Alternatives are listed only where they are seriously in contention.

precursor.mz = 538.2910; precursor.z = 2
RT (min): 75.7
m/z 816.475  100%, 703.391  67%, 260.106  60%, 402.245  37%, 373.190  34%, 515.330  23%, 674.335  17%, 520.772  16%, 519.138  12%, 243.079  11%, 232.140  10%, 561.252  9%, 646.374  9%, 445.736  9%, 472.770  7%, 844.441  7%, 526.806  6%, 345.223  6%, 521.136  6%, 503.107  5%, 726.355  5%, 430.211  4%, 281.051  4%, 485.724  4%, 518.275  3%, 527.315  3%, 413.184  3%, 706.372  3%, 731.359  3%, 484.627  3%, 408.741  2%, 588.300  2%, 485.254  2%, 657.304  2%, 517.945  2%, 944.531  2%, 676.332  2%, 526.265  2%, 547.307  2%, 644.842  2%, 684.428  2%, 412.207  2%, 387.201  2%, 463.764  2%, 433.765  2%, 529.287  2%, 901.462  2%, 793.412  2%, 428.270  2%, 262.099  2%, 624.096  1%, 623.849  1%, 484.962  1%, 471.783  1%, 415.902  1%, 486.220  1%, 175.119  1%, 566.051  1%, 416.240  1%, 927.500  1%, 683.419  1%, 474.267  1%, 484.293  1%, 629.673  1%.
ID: MQIGMIGLGR, probability 99%
Cleavages seen: 9 of 9
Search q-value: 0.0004
Fragment matches: 175.119 is y1; 232.140 is y2; 345.223 is y3; 402.245 is y4; 515.330 is y5; 646.374 is y6; 703.391 is y7; 816.475 is y8; 408.741 is y8++; 944.531 is y9; 472.770 is y9++; 260.106 is b2; 373.190 is b3; 430.211 is b4; 561.252 is b5; 674.335 is b6; 731.359 is b7; 844.441 is b8; 901.462 is b9; 927.500 is y9-NH3; 243.079 is b2-NH3; 413.184 is b4-NH3; 657.304 is b6-NH3; 529.287 is precursor-H2O++

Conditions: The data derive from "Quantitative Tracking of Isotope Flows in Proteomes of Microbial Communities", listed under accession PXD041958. Sample details: organism: acid mine drainage microbial community; material: biofilm; time: time point 0; setting: laboratory bioreactor, 40 °C, aerobic. The proteins had been digested by trypsin. Run on LTQ Orbitrap Velos, fragmented with CID.